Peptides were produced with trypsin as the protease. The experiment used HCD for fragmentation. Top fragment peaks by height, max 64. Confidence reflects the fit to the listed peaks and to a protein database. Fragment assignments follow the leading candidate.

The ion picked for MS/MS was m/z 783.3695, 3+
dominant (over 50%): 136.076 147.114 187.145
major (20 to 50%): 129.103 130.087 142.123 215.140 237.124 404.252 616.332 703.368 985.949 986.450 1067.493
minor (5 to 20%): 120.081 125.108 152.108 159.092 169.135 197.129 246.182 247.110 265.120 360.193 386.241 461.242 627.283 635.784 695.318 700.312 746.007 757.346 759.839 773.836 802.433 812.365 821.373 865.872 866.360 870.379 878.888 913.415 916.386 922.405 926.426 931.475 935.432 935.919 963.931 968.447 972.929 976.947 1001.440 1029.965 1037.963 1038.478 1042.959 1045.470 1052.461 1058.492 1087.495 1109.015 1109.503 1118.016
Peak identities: y1+ (147.11); y2+ (246.18); y4+ (404.25); y6+ (616.33); y7+ (703.37); y8+ (802.43); y9+ (931.48); y13++ (700.31); y15++ (821.37); y16++ (878.89); y17++ (935.43); y18++ (985.95); y19++ (1067.49); y20++ (1118.02); b2+ (215.14); y1-H2O+ (129.10); y1-NH3+ (130.09); y4-H2O+ (386.24); y15-H2O++ (812.37); y16-NH3++ (870.38); y17-H2O++ (926.43); y18-H2O++ (976.95); y19-H2O++ (1058.49); y20-H2O++ (1109.02); y20-NH3++ (1109.50); b2-H2O+ (197.13); b3-H2O+ (360.19); b4-H2O+ (461.24); a2+ (187.15); int(TY-CO) (237.12); int(TY-H2O) (247.11); int(TY) (265.12); imm. F (120.08); imm. Y (136.08); y18++ isotope (986.45)
Peptide: LTYTLDEIEGPFEVSPDGTVK with a potassium ion in place of a proton (+37.956 Da); the site is not settled, probability 0.90